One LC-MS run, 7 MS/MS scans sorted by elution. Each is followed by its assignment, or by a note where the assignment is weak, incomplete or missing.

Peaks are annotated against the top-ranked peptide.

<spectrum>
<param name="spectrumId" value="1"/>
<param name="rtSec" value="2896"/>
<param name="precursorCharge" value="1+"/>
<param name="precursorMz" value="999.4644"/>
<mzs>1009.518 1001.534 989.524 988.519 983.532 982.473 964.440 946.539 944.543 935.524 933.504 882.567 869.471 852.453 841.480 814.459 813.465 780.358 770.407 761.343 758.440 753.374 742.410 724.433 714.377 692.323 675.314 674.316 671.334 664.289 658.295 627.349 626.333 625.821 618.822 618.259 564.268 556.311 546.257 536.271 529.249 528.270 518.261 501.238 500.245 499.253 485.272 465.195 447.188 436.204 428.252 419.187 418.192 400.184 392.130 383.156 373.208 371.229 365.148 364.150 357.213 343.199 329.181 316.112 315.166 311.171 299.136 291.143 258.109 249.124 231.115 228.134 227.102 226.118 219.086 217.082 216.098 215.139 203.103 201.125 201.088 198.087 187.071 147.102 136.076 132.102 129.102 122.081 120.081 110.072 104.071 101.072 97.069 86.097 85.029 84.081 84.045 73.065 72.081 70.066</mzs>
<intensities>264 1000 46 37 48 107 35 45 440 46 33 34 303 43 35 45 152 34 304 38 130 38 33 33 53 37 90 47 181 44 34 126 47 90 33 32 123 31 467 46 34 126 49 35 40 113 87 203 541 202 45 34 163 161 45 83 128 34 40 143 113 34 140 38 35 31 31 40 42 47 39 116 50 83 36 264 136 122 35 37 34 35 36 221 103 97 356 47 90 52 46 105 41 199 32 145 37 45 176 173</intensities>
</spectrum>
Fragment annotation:
y4+: 436.204
b2+ +SE: 217.082
b3+ +F: 364.150
b4+ +T: 465.195
b5+ +V: 564.268
b6+ +Q: 692.323
y2-H2O+: 203.103
y4-H2O+: 418.192
b4-H2O+: 447.188
b5-H2O+: 546.257
b6-H2O+: 674.316
b7-H2O+: 761.343
a5+: 536.271
int. TVQ-H2O: 311.171
int. VQS: 315.166
int. TVQ: 329.181
immonium V: 72.081
immonium E-H2O: 84.045
immonium Q: 101.072
immonium F: 120.081
Match: SEFTVQSTT, probability 99%
Monoisotopic mass: 998.4557 Da; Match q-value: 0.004; Taxon: Homo sapiens

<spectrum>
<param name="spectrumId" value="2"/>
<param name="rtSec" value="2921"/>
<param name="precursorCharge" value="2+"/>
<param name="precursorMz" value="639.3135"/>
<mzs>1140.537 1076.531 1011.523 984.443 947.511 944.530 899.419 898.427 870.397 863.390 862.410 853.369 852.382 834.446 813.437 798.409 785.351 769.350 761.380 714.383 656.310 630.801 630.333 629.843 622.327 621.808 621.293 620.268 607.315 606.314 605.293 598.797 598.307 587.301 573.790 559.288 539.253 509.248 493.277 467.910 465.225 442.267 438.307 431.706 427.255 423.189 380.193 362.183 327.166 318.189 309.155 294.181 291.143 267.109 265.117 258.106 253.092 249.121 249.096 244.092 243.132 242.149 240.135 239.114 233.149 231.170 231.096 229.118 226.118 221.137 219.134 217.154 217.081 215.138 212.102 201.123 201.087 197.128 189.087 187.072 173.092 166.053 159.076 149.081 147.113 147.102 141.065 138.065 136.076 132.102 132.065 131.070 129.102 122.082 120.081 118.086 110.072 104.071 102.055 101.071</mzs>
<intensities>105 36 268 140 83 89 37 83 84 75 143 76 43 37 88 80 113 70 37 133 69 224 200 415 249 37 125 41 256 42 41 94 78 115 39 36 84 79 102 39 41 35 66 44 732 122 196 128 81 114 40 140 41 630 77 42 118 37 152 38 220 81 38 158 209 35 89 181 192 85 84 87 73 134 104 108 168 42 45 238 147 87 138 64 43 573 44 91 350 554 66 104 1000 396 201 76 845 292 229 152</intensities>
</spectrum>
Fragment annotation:
y2+ +KF: 294.181
y5+ +M(+15.99)TN: 656.310
y6+ +E: 785.351
y7+ +L: 898.427
y8+ +I: 1011.523
b2+ +HE: 267.109
b3+ +I: 380.193
b4+ +L: 493.277
b5+ +E: 622.327
b6+ +M(+15.99): 769.350
b7+ +T: 870.397
b8+ +N: 984.443
b2-H2O+: 249.096
b3-H2O+: 362.183
b7-H2O+: 852.382
a2+: 239.114
p-CH4SO++: 607.315
p-NH3++: 630.801
immonium E: 102.055
immonium H: 110.072
immonium F: 120.081
Match: HEILEM(+15.99)TNKF, probability 99%
Monoisotopic mass: 1276.6122 Da; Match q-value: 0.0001; Taxon: Homo sapiens

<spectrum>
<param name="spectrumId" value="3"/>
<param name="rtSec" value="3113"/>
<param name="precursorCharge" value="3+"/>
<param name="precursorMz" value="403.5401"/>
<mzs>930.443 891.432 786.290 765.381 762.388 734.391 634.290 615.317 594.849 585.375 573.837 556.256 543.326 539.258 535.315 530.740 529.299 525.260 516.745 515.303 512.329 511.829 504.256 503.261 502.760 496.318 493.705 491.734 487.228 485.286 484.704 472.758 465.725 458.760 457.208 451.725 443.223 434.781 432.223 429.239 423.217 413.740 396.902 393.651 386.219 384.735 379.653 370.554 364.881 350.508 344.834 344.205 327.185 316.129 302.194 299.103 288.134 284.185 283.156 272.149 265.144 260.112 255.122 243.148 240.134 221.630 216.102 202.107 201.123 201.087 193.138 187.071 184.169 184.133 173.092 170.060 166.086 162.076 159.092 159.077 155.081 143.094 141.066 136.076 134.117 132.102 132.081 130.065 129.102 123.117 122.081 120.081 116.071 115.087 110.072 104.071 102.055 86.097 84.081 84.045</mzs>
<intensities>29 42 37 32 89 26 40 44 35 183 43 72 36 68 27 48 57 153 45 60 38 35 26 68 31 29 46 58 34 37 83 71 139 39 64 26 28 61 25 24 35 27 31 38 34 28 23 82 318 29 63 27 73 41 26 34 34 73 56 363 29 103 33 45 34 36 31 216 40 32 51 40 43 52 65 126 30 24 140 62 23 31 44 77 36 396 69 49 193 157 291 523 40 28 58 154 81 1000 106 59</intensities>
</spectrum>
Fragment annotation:
y1+ +L: 132.102
y7+: 765.381
b2+ +WE: 316.129
b8+: 930.443
b8++: 465.725
b9++ +F: 539.258
y9-H2O++: 502.760
b8-NH3++: 457.208
b9-NH3++: 530.740
a2+: 288.134
immonium E-H2O: 84.045
immonium K-NH3: 84.081
immonium L/I: 86.097
immonium E: 102.055
immonium F: 120.081
immonium W: 159.092
Match: WEKSGRGEFL, probability 90%
Monoisotopic mass: 1207.5986 Da; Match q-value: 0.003; Taxon: Homo sapiens

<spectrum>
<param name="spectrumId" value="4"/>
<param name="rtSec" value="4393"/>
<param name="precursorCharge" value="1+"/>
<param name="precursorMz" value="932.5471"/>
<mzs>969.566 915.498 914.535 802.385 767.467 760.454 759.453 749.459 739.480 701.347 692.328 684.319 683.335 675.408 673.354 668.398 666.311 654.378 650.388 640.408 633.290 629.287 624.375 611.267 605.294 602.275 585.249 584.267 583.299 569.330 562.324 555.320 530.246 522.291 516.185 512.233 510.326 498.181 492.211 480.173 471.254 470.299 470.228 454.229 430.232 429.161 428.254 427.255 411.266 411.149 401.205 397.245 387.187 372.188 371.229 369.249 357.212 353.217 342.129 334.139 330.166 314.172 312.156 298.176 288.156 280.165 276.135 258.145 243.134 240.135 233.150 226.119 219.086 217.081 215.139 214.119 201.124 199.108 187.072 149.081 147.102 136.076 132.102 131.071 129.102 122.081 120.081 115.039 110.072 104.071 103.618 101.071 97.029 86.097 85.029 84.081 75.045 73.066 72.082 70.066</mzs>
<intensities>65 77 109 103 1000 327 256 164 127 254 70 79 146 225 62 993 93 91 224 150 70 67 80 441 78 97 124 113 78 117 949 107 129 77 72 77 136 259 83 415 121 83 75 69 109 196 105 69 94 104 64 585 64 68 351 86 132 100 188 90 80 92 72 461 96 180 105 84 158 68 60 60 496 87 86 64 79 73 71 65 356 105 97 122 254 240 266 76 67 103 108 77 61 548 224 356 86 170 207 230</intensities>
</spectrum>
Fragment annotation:
y5+: 562.324
y6+ +L: 675.408
b2+ +KE: 258.145
b3+ +L: 371.229
b5+ +PT: 569.330
b6+ +V: 668.398
b7+ +V: 767.467
b6-H2O+: 650.388
b7-H2O+: 749.459
p-H2O+: 914.535
int. PTV-H2O: 280.165
int. PTV: 298.176
int. PTVV: 397.245
immonium P: 70.066
immonium V: 72.082
immonium K-NH3: 84.081
immonium L/I: 86.097
immonium F: 120.081
Match: KELPTVVF, probability 99%
Monoisotopic mass: 931.5379 Da; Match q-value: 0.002; Taxon: Homo sapiens

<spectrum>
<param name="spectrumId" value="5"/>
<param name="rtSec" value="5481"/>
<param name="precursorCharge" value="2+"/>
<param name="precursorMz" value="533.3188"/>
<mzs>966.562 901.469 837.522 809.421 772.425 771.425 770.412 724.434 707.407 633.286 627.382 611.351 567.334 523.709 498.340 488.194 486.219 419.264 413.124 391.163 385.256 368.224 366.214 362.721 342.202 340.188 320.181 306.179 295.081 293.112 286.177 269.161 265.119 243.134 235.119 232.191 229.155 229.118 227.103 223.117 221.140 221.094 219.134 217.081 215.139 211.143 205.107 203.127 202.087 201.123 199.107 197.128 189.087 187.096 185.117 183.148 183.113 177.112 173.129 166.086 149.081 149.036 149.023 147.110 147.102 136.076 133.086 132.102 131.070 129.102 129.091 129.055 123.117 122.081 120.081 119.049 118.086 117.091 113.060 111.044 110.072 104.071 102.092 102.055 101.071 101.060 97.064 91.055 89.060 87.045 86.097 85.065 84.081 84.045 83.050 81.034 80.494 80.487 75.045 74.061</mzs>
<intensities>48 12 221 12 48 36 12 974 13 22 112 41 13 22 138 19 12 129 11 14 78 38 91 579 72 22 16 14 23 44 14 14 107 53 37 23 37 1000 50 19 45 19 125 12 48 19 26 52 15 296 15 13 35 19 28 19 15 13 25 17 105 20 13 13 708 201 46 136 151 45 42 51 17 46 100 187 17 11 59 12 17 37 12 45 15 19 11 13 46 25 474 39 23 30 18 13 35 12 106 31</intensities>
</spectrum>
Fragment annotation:
y1+ +L: 132.102
y3+ +PR: 385.256
y4+ +L: 498.340
y5+ +E: 627.382
y6+ +P: 724.434
y6++: 362.721
y7+ +L: 837.522
y7++: 419.264
y8+ +E: 966.562
b2+ +VE: 229.118
b3+ +L: 342.202
y6-NH3+: 707.407
a2+: 201.123
int. LP-CO: 183.148
int. PE-CO: 199.107
int. LP: 211.143
int. EL-CO: 215.139
int. PE: 227.103
int. EL: 243.134
int. ELP: 340.188
immonium E-H2O: 84.045
immonium L/I: 86.097
immonium E: 102.055
Match: VELPELPRL, probability 99%
Monoisotopic mass: 1064.6230 Da; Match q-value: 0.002; Taxon: Homo sapiens

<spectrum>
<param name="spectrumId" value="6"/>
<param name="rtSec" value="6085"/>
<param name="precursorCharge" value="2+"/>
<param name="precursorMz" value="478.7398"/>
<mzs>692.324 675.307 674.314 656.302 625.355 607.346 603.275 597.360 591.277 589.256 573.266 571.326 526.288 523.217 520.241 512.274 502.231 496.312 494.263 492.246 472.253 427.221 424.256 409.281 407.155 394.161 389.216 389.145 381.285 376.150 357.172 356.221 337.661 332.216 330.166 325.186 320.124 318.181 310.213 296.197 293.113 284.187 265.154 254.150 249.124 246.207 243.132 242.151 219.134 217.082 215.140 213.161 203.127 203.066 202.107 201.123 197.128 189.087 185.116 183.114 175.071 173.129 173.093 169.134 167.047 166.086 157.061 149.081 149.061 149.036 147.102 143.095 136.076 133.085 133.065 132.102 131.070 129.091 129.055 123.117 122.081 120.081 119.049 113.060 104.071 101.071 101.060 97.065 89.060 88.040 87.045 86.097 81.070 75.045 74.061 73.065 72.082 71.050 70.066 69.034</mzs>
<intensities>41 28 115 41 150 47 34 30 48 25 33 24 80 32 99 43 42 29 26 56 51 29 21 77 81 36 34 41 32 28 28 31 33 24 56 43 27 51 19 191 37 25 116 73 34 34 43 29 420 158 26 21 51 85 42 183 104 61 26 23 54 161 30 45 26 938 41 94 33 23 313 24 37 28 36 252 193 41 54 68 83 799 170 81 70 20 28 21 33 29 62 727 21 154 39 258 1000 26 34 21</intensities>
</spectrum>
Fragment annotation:
y1+ +F: 166.086
y2+ +V: 265.154
y6+: 607.346
b2+ +SD: 203.066
b4+ +FG: 407.155
b5+ +L: 520.241
b6+ +A: 591.277
b7+ +T: 692.324
b4-H2O+: 389.145
b5-H2O+: 502.231
b6-H2O+: 573.266
b7-H2O+: 674.314
a2+: 175.071
a5+: 492.246
int. AT: 173.093
int. TV-CO: 173.129
int. TV-H2O: 183.114
int. TV: 201.123
int. GLA: 242.151
int. FGL: 318.181
int. DFG: 320.124
int. FGLA: 389.216
immonium V: 72.082
immonium T: 74.061
immonium L/I: 86.097
immonium D: 88.040
immonium F: 120.081
Match: SDFGLATVF, probability 99%
Monoisotopic mass: 955.4651 Da; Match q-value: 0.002; Taxon: Homo sapiens

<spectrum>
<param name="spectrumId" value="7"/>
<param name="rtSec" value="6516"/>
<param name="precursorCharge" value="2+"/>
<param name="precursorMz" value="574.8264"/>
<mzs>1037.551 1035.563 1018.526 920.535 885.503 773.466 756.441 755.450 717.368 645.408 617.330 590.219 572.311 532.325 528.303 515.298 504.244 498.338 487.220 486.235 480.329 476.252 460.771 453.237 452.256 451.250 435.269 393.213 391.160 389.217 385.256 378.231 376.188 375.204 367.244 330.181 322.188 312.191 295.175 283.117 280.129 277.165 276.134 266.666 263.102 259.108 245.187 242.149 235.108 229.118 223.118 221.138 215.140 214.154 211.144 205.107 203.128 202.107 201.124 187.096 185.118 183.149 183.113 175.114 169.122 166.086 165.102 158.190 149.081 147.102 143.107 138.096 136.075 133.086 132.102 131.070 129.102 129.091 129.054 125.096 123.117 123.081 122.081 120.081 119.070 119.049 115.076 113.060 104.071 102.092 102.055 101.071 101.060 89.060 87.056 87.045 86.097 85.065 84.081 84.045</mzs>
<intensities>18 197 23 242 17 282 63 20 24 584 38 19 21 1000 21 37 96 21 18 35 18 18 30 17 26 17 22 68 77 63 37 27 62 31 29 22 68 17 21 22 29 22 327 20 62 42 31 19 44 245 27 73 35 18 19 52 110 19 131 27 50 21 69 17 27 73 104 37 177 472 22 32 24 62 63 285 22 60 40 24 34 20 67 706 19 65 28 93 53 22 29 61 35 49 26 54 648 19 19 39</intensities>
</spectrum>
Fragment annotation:
y1+ +F: 166.086
y2+ +R: 322.188
y3+ +I: 435.269
y4+ +P: 532.325
y4++: 266.666
y5+ +L: 645.408
y6+ +Q: 773.466
y7+ +F: 920.535
y7++: 460.771
y8+ +D: 1035.563
b2+ +LD: 229.118
b3+ +F: 376.188
b4+ +Q: 504.244
b5+ +L: 617.330
y4-NH3+: 515.298
y6-NH3+: 756.441
y7-NH3++: 452.256
b4-H2O+: 486.235
b4-NH3+: 487.220
a2+: 201.124
a4+: 476.252
int. LP-CO: 183.149
int. LP: 211.144
int. QL-CO: 214.154
int. DF-CO: 235.108
int. QL: 242.149
int. DF: 263.102
int. FQ: 276.134
int. PIR: 367.244
int. FQL: 389.217
int. DFQ: 391.160
int. LPIR: 480.329
immonium Q-NH3: 84.045
immonium L/I: 86.097
immonium Q: 101.071
immonium F: 120.081
Match: LDFQLPIRF, probability 60%; else LDFQLPLRF, probability 40%
These differ only by I and L, which have the same mass.

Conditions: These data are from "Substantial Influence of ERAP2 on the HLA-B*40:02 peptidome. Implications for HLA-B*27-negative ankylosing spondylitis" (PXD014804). The sample material stems from Homo sapiens. The sample: strain: HMy2.C1R transfected with HLA-B*40:02; material: B lymphoblastoid cells; extract: HLA class I-bound peptides (W6/32 immunoaffinity, acid elution). These are peptides measured without any protease digest. Acquisition details: instrument Q Exactive, fragmentation HCD.